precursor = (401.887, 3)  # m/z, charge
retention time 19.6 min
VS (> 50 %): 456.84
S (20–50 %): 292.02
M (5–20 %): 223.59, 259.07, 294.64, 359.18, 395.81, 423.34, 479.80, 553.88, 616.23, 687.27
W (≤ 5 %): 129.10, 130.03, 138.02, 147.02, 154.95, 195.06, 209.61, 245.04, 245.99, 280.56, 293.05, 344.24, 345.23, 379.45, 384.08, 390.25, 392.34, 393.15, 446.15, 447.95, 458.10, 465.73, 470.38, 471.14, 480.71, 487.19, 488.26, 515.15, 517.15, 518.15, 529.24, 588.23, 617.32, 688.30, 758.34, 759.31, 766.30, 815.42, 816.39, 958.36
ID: PGHPGAAEQLVK (0.99)
Molecular formula: C53H86N16O16
Theoretical neutral mass: 1202.6408 Da
Cleavages seen: 10 of 11
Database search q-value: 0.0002
Order taken from the database: G2-H3
Fragment annotation: 456.84: y9++, 292.02: b3+, 223.59: b5++, 479.80: b10++, 259.07: b6++, 395.81: precursor-H2O+++, 687.27: y6+, 294.64: b7++, 616.23: y5+, 423.34: b9++, 553.88: y11++, 359.18: y3+, 758.34: y7+, 487.19: y4+, 517.15: b6+, 245.99: y2+, 147.02: y1+, 529.24: b11++, 344.24: y6++, 815.42: y8+, 617.32: y5+ M+1, 688.30: y6+ M+1, 759.31: y7+ M+1, 488.26: y4+ M+1, 816.39: y8+ M+1, 958.36: b10+, 518.15: b6+ M+1, 588.23: b7+

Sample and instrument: Sample details: run type: standard; material: synthetic tryptic peptide pool. MS/MS on Orbitrap Fusion ETD, fragmentation by CID. MS2 resolution: low (0.5 m/z tolerance). Material: synthetic peptides.